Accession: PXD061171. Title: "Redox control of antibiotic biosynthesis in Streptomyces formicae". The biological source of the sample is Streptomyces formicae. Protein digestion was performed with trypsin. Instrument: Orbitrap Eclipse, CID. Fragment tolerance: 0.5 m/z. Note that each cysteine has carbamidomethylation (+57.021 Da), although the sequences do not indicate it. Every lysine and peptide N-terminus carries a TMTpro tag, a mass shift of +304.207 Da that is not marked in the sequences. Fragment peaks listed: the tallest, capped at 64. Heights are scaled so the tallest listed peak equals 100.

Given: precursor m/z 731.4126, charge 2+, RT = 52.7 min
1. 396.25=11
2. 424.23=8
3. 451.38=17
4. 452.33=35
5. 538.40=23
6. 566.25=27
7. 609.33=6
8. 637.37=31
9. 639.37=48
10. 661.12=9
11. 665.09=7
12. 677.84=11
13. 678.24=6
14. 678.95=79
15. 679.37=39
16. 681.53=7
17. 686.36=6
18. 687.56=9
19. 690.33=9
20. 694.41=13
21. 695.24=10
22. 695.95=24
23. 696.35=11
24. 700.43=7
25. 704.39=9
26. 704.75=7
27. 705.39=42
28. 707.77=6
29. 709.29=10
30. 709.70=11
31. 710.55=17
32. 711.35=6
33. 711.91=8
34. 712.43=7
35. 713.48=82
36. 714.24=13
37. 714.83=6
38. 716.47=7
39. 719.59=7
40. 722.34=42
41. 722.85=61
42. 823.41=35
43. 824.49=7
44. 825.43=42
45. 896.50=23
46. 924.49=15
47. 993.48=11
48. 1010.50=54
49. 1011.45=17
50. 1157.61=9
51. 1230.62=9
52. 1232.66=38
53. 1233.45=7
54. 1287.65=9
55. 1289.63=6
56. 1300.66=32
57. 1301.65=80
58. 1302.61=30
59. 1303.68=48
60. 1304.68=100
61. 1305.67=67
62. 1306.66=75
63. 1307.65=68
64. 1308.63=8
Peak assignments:
- y1 +K, 451.38
- y3 +TS, 639.37
- y5 +GE, 825.43
- y6 +A, 896.50
- y7 +N, 1010.50
- b1 +F, 452.33
- b2 +N, 566.25
- b3 +A, 637.37
- b4 +G, 694.41
- b5 +E, 823.41
- b6 +T, 924.49
- a1, 424.23
- a3, 609.33
- y2 or a2, 538.40
- b7-H2O or y7-NH3, 993.48
- p-H2O^2, 722.85
- b5 isotope, 824.49
Assignment: FNAGETSK
Estimated confidence: very strong
Mods: only the fixed ones; Intensity explained: 29%; Neutral mass: 1460.811 Da; Order not shown by the fragments: none